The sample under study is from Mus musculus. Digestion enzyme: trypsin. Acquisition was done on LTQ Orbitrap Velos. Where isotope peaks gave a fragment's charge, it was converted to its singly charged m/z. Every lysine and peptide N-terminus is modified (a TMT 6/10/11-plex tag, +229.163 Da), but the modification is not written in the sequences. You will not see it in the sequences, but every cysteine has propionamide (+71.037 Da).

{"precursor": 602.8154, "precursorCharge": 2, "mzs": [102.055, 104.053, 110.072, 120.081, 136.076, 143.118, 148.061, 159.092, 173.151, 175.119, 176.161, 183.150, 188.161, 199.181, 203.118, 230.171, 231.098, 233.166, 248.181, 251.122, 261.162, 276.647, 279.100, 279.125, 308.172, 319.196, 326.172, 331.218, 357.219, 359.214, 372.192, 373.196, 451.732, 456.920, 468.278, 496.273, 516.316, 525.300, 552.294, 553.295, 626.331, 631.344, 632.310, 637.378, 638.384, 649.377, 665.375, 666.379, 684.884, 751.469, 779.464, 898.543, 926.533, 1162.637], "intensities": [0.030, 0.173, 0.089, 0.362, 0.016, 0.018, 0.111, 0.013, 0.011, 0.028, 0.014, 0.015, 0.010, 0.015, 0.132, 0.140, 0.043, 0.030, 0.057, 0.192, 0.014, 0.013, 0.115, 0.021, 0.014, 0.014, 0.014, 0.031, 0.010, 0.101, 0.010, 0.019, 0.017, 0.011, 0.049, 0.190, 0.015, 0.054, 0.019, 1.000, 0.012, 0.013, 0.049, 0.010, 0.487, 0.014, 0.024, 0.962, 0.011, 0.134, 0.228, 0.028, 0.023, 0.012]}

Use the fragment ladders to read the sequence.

Charge 2+ and m/z 602.8154 put the neutral mass of the precursor at 1203.616 Da.

b ladder as read from the N-terminus, with a proton (1.007) as the base:
b1 359.214: +358.207 = E with the terminal +229.16
b2 496.273: +137.059 = H
b3 553.295: +57.022 = G
b4 666.379: +113.084 = L/I
b5 779.464: +113.085 = L/I
b6 926.533: +147.069 = F
From the last b ion up to MH+ less water: 260.08 = maybe E + M; order not shown

Sequence with mass gaps: EHGLLF<gap 260.08>. Read L as L or I.

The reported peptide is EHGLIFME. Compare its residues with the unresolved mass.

ME accounts for the 260.08 gap (calc. 260.083).
The whole peptide comes to 1203.616 Da, against 1203.616 measured.

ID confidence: 0.99
Fragment matches: 102.055 -> imm E, 104.053 -> imm M, 110.072 -> imm H, 120.081 -> imm F, 148.061 -> y1, 230.171 -> cleaved tag, 233.166 -> IF-CO internal, 261.162 -> IF internal, 279.100 -> y2, 308.172 -> HGL internal, 331.218 -> a1, 359.214 -> b1, 468.278 -> a2, 496.273 -> b2, 525.300 -> a3, 553.295 -> b3, 638.384 -> a4, 666.379 -> b4, 751.469 -> a5, 779.464 -> b5, 898.543 -> a6, 926.533 -> b6